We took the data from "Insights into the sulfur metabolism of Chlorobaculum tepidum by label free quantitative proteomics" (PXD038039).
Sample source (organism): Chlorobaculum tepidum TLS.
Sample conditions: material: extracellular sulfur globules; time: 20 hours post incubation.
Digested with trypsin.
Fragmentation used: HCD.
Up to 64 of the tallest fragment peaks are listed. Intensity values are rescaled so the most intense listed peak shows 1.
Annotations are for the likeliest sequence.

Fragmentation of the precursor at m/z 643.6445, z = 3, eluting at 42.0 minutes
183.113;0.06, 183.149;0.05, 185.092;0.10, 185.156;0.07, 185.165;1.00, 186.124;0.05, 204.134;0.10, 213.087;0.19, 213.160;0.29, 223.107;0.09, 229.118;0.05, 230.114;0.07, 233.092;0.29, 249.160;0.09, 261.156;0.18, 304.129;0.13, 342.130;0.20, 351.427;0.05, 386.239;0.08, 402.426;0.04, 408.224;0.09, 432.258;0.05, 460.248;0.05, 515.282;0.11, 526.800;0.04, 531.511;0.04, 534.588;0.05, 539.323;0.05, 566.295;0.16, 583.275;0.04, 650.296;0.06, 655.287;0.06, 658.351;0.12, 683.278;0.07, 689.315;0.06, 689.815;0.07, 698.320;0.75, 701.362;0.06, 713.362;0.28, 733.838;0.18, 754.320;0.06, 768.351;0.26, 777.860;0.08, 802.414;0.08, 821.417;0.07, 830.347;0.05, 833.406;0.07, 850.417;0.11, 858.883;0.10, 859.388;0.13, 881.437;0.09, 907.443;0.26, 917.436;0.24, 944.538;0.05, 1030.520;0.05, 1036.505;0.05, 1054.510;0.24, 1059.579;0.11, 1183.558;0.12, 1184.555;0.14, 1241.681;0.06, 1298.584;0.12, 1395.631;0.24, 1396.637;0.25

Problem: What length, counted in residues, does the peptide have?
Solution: It contains 18 residues.

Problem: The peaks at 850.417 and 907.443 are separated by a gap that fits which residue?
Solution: The residue mass of glycine (G) is 57.021, which matches the gap of 57.026.

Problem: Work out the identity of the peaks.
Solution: 204.134 y2 +GK, 261.156 y3 +G, 408.224 y4 +F, 566.295 y6 +GT, 713.362 y7 +F, 850.417 y8 +H, 907.443 y9 +G, 1054.510 y10 +F, 1183.558 y11 +E, 1298.584 y12 +D, 1395.631 y13 +P, 698.320 y13^2+, 733.838 y14^2+ +A, 858.883 y16^2+ +YS, 213.160 b2 +VI, 186.124 y2-18, 1036.505 y10-18, 583.275 y11-18^2+, 689.315 y13-18^2+, 768.351 y15-18^2+, 185.165 a2, 185.092 internal PD-28, 213.087 internal PD, 342.130 internal PDE, 683.278 internal PDEFGH, 689.815 y13-18^2+ M+1, 859.388 y16^2+ M+1, 1184.555 y11 M+1, 1396.637 y13 M+1

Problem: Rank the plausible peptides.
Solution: VIYSAPDEFGHFGTFGGK [secure]

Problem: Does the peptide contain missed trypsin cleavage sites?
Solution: None were missed.

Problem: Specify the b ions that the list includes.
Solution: b2.